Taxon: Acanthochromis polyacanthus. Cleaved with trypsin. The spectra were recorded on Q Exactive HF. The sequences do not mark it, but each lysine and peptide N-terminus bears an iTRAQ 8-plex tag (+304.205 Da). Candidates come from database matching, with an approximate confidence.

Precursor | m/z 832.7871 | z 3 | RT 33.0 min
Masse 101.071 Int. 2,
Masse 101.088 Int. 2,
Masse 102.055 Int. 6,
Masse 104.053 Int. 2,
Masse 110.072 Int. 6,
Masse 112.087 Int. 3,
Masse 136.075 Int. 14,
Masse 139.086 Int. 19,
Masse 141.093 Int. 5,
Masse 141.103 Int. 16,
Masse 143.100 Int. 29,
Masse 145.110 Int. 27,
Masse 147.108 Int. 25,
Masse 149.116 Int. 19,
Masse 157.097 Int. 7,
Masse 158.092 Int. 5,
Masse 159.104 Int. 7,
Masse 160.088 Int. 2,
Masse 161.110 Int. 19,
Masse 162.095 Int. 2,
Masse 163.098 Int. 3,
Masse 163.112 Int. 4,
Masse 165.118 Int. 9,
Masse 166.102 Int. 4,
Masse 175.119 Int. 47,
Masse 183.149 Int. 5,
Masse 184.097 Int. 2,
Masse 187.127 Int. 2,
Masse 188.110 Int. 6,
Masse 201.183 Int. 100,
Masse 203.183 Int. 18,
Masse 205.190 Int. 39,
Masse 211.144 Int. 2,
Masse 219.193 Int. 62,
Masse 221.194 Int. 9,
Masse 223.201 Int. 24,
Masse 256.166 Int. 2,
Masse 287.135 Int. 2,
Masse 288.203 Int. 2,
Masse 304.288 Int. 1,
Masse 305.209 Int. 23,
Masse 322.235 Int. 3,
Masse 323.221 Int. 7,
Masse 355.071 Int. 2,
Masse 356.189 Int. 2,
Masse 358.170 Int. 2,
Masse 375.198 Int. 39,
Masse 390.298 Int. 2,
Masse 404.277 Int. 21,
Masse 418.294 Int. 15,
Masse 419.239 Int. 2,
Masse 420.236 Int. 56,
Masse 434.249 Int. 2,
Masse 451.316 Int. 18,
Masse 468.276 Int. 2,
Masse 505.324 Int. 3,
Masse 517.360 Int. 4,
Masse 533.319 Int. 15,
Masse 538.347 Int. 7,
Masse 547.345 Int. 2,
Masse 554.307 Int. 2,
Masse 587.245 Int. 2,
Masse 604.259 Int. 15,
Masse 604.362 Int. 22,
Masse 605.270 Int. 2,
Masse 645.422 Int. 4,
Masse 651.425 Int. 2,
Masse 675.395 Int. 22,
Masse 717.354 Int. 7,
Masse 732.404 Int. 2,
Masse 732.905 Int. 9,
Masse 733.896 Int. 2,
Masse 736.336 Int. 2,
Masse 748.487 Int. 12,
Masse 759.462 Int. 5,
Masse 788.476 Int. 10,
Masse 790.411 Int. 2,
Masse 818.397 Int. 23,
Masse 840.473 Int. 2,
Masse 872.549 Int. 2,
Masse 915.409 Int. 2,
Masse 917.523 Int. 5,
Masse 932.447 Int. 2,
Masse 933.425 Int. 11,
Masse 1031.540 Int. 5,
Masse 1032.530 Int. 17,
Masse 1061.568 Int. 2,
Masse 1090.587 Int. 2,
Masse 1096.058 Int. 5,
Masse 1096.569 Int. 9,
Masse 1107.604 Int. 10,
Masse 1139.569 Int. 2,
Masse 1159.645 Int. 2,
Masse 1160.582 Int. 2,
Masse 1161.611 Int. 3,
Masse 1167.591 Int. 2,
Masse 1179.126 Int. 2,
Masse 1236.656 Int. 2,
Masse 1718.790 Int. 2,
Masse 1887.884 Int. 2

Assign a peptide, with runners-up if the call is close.
DLAALEDKVN[+0.9840]TLGGDAER
Probability: 98%
Alternative assignments: none close

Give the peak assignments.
{"immonium E": 102.06, "immonium R-NH3": 112.09, "y1-NH3+": 158.09, "y1+": 175.12, "LAA internal": 256.17, "y2-NH3+": 287.14, "whole tag": 305.21, "y3-NH3+": 358.17, "y3+": 375.20, "b1+": 420.24, "a2+": 505.32, "b2+": 533.32, "y6-NH3+": 587.25, "y6+": 604.26, "b3+": 604.36, "b4+": 675.40, "y7+": 717.35, "y11++": 732.91, "b5+": 788.48, "y12++": 790.41, "y8+": 818.40, "y9-H2O+": 915.41, "b6+": 917.52, "y9+": 933.43, "b15++": 1061.57, "b17++": 1161.61}

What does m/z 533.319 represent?
The peak at m/z 533.319 is the ion b2+, which here means the first 2 residues (DL), charge 1+.